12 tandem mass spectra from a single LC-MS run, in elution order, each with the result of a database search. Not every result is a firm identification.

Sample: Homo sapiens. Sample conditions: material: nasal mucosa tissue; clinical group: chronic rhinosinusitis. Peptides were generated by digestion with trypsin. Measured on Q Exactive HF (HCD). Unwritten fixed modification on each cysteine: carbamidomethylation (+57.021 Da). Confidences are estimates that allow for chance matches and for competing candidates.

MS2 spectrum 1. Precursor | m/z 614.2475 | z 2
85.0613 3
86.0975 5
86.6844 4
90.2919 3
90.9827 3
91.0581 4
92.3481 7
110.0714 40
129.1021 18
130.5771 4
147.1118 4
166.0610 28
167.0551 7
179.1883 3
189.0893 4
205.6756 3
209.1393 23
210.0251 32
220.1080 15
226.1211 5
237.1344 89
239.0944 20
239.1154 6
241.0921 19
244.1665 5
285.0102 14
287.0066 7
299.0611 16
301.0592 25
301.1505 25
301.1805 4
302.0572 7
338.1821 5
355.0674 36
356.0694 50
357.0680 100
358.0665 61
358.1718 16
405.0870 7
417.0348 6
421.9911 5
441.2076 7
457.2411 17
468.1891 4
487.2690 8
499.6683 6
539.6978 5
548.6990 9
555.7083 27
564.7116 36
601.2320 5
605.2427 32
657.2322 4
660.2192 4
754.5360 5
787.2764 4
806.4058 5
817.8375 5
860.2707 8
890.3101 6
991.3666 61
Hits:
1. VHTECCHGDL - near certain, 99%
Peak assignments: 86.10 imm(L/I), 110.07 imm(H), 209.14 a2, 237.13 b2, 338.18 b3, 441.21 y4, 539.70 b9-H2O++, 548.70 b9++, 555.71 y9-H2O++, 564.71 y9++, 601.23 y5, 605.24 precursor-H2O++, 787.28 b6, 890.31 y7, 991.37 y8

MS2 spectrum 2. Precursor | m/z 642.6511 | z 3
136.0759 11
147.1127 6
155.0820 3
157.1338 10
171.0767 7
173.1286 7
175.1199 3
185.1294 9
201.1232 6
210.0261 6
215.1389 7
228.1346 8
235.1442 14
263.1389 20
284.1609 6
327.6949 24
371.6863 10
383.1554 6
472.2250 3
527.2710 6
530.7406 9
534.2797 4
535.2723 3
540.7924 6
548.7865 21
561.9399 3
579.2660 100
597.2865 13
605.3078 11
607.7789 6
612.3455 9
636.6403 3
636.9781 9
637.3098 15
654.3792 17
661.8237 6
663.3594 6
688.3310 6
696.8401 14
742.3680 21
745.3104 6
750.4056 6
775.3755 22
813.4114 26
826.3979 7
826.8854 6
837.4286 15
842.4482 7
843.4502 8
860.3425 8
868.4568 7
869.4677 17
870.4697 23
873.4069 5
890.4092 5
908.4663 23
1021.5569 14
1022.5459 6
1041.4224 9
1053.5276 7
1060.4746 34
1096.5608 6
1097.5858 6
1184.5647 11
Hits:
1. LENRVPENTMHAMQQK - likely, 80%
Peak assignments: 147.11 y1, 215.14 a2, 371.69 y6++, 527.27 b9++, 561.94 y14+++, 605.31 y5, 612.35 b5, 636.64 precursor-H2O+++, 636.98 precursor-NH3+++, 637.31 precursor-NH3+++ 13C, 688.33 b12-NH3++, 696.84 b12++, 742.37 y6, 826.40 b14++, 873.41 y7, 890.41 b15++, 1053.53 b9, 1184.56 b10

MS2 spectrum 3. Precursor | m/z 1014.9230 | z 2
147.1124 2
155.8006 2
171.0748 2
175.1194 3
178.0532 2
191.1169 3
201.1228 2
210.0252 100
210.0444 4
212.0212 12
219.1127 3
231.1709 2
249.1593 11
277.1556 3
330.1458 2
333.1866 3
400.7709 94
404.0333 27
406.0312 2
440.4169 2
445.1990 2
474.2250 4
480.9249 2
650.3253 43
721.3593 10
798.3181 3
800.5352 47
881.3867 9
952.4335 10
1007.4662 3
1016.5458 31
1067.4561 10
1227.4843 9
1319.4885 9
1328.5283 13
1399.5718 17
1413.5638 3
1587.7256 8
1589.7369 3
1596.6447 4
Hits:
1. LDTDGQATCDACAPGYTGR - near certain, 99%
Peak assignments: 175.12 y1, 201.12 a2, 333.19 y3, 445.20 b4, 650.33 y6, 721.36 y7, 881.39 y8, 952.43 y9, 1067.46 y10, 1227.48 y11, 1328.53 y12, 1399.57 y13

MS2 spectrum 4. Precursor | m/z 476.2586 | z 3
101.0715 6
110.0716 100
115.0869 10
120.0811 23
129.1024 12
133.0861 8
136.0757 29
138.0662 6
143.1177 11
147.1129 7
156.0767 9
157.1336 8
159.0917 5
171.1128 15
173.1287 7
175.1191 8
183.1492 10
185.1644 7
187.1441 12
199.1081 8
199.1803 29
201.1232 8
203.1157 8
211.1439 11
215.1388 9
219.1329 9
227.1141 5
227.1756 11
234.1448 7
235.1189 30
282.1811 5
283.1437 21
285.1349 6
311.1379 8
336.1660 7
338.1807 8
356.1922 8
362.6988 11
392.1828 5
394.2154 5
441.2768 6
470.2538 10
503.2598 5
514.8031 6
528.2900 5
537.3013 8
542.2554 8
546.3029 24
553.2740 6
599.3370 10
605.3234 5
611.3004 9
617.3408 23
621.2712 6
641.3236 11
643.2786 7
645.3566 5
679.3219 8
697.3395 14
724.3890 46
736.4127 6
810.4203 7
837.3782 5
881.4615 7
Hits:
1. HPTPLALGHFHTV - near certain, 99%
Peak assignments: 110.07 imm(H), 120.08 imm(F), 143.12 int LG-CO, 171.11 int LG, 183.15 int PL-CO, 199.11 int PT, 201.12 y2-H2O, 211.14 int PL, 219.13 y2, 235.12 b2, 282.18 int PLA, 285.13 int HF, 336.17 b3, 338.18 y3-H2O, 356.19 y3, 470.25 precursor-H2O+++, 503.26 y4, 528.29 b5-H2O, 537.30 y10-H2O++, 546.30 b5, 617.34 b6, 645.36 y12++, 697.34 y6, 810.42 y7, 881.46 y8

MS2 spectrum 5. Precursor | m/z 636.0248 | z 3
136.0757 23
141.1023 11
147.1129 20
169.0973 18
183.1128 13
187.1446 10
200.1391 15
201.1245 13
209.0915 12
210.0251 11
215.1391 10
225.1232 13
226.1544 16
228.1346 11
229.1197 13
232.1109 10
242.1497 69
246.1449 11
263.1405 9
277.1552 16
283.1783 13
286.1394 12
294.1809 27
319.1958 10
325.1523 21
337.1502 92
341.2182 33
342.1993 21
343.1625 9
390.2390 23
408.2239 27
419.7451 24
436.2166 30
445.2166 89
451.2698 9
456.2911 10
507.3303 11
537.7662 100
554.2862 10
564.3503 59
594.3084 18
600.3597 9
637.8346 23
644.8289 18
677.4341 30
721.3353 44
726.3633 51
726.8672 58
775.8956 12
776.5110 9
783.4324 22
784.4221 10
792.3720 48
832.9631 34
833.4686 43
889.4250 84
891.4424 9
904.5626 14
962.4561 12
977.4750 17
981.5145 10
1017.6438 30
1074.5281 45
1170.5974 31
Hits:
1. LQVLGPKPALPAGTEDTAK - near certain, 99%
Peak assignments: 147.11 y1, 200.14 y2-H2O, 201.12 y2-NH3, 225.12 b2-NH3, 242.15 b2, 283.18 int GPK, 319.20 y3, 341.22 b3, 445.22 y9++, 507.33 int PKPAL, 721.34 y7, 783.43 y16++, 792.37 y8, 832.96 y17++, 833.47 y17++ 13C, 889.43 y9, 904.56 b9, 1017.64 b10, 1170.60 y12

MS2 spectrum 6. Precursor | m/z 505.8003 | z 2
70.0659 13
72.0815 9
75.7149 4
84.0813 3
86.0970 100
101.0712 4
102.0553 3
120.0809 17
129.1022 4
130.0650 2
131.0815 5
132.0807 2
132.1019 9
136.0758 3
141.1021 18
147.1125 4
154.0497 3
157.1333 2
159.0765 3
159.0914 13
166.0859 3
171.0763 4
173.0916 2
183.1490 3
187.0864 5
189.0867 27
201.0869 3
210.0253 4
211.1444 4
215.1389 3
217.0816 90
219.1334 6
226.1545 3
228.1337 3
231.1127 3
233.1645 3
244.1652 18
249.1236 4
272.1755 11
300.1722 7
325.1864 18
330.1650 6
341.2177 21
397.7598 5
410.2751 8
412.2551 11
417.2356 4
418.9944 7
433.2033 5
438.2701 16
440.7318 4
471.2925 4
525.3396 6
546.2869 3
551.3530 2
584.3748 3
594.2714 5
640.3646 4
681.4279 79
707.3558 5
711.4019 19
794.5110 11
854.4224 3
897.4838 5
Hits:
1. SEIPLNLPK - near certain, 98%
Peak assignments: 70.07 imm(P), 84.08 imm(K-NH3), 86.10 imm(L/I), 102.06 imm(E), 129.10 y1-H2O, 147.11 y1, 183.15 int IP-CO, 189.09 a2, 211.14 int IP, 217.08 b2, 226.15 y2-H2O, 228.13 int LN, 244.17 y2, 325.19 int PLN, 330.17 b3, 341.22 y6++, 397.76 y7++, 438.27 int IPLN, 471.29 y4, 584.37 y5, 681.43 y6, 794.51 y7

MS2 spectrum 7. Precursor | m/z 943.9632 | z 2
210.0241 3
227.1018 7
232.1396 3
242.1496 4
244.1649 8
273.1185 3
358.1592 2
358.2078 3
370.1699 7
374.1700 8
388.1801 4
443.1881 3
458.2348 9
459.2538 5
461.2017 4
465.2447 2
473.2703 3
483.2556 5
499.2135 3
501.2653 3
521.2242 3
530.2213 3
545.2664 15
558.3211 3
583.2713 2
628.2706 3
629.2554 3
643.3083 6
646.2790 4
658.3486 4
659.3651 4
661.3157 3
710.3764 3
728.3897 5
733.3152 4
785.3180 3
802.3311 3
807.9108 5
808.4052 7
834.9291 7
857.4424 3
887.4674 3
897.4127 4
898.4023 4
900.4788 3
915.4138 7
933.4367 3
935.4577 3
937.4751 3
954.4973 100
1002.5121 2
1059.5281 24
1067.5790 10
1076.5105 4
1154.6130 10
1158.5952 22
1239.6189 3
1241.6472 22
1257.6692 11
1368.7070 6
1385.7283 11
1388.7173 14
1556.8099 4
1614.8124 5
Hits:
1. ASNPEFSSIPAQISPEGR - near certain, 99%
Peak assignments: 227.10 int PE, 232.14 y2, 242.15 int QI, 273.12 b3, 370.17 b4, 374.17 int PEF, 458.23 y4, 461.20 int PEFS, 499.21 b5, 545.27 y5, 628.27 b6-H2O, 629.26 b6-NH3, 646.28 b6, 658.35 y6, 661.32 int PEFSSI, 733.32 b7, 802.33 b8-H2O, 807.91 y15++, 808.41 y15++ 13C, 857.44 y8, 915.41 b9-H2O, 933.44 b9, 935.46 precursor-NH3++, 937.48 y9-NH3, 954.50 y9, 1067.58 y10, 1154.61 y11, 1241.65 y12, 1388.72 y13, 1614.81 y15

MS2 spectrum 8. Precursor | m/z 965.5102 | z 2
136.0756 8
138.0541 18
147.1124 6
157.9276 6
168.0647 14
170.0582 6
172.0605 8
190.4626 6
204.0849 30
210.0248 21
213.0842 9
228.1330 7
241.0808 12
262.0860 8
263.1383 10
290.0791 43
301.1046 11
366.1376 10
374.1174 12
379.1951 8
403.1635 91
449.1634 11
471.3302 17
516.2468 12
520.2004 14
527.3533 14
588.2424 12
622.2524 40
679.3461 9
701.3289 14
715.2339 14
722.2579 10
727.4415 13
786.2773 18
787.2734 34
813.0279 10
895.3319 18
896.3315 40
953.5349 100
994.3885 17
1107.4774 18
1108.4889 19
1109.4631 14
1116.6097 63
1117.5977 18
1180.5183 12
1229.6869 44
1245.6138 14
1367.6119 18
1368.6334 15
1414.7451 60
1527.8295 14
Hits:
1. CELINALYPEGQAPVKK - near certain, 99%
Peak assignments: 136.08 imm(Y), 147.11 y1, 228.13 int IN, 262.09 a2, 290.08 b2, 403.16 b3, 471.33 y4, 516.25 b4, 701.33 b6, 727.44 y7, 953.53 y9, 1116.61 y10, 1229.69 y11, 1414.75 y13, 1527.83 y14

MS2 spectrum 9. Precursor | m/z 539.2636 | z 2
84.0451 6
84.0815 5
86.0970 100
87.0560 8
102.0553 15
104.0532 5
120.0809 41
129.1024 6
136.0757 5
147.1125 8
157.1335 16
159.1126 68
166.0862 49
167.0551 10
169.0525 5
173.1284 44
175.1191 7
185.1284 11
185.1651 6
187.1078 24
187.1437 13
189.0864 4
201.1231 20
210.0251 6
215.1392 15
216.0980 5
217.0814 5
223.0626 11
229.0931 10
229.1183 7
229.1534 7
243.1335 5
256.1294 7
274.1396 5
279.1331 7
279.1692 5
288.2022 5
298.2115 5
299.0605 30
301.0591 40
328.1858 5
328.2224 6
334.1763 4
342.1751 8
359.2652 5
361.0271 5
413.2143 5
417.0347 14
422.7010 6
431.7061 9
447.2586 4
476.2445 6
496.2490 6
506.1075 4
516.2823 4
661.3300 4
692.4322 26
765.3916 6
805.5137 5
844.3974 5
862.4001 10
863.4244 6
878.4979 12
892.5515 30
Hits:
1. NNLAGAEELF - toss-up, 60%
Peak assignments: 84.05 imm(E-H2O), 86.10 imm(L/I), 87.06 a1, 102.06 imm(E), 120.08 imm(F), 166.09 y1, 229.09 b2, 279.17 y2, 342.18 b3, 413.21 b4

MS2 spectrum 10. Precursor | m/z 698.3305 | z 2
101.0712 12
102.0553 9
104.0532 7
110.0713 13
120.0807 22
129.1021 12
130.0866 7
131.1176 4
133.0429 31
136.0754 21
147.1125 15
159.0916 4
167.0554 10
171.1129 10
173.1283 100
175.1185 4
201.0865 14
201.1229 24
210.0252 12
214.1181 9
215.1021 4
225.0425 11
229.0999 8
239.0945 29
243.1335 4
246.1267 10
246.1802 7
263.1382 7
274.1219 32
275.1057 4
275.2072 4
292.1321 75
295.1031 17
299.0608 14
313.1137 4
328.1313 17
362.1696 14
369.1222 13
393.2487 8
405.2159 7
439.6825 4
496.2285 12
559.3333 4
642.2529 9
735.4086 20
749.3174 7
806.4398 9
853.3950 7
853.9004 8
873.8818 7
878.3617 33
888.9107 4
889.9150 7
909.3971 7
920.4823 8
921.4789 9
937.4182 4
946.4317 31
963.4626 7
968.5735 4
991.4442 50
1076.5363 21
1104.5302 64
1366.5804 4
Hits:
1. ADRDQYELLCL - toss-up, 60%
Peak assignments: 101.07 imm(Q), 102.06 imm(E), 133.04 imm(C(cam)), 136.08 imm(Y), 274.12 y2-H2O, 292.13 y2, 405.22 y3, 439.68 b7++, 496.23 b8++, 749.32 b6, 878.36 b7, 991.44 b8, 1076.54 a9, 1104.53 b9

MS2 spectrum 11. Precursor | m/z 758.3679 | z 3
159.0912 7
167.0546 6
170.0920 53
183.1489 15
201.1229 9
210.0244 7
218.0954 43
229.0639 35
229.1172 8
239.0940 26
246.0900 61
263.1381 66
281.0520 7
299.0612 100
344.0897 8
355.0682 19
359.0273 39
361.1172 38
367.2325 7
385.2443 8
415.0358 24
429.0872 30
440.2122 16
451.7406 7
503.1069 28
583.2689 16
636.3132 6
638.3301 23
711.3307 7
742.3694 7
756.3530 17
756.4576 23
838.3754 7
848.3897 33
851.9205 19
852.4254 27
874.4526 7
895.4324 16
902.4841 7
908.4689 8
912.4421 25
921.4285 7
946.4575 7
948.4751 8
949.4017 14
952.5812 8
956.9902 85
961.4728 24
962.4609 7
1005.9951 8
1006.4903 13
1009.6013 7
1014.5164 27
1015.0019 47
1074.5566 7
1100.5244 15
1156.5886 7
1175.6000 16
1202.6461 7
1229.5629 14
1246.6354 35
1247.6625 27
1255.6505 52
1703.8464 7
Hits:
1. NMDPLNDNIATLLHQSSDKF - near certain, 99%
Peak assignments: 218.10 a2, 229.06 b2-NH3, 246.09 b2, 344.09 b3-NH3, 361.12 b3, 440.21 int DPLN, 583.27 y5, 638.33 y17+++, 711.33 y6, 848.39 y7, 851.92 y15++, 852.43 y15++ 13C, 908.47 y16++, 948.48 y17-NH3++, 956.99 y17++, 961.47 y8, 1006.00 y18-NH3++, 1006.49 y18-NH3++ 13C, 1074.56 y9, 1175.60 y10, 1246.64 y11

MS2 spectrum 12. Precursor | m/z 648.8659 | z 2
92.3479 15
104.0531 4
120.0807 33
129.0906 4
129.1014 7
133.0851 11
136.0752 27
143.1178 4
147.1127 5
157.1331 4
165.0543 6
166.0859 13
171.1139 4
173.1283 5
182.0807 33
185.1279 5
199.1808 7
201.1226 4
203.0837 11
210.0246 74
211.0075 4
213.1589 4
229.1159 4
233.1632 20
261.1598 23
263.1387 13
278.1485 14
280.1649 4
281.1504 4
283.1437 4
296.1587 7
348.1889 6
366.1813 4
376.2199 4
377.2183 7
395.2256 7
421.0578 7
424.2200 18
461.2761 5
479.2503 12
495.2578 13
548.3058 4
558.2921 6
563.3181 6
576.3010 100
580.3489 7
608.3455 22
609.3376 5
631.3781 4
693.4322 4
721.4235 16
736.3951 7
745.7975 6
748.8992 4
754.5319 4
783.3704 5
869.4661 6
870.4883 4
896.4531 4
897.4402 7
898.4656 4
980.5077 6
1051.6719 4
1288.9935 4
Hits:
1. LFYLALPPTVY - near certain, 98%
Peak assignments: 120.08 imm(F), 136.08 imm(Y), 157.13 int LA-CO, 173.13 int TV-CO, 182.08 y1, 185.13 int LA, 201.12 int TV, 233.16 a2, 261.16 b2, 263.14 y2-H2O, 278.15 int PPT-H2O, 281.15 y2, 296.16 int PPT, 348.19 int YLA, 395.23 int PPTV, 424.22 b3, 461.28 int YLAL, 479.25 y4, 495.26 int FYLA, 558.29 y5-H2O, 576.30 y5, 580.35 a5, 608.35 b5, 693.43 a6, 721.42 b6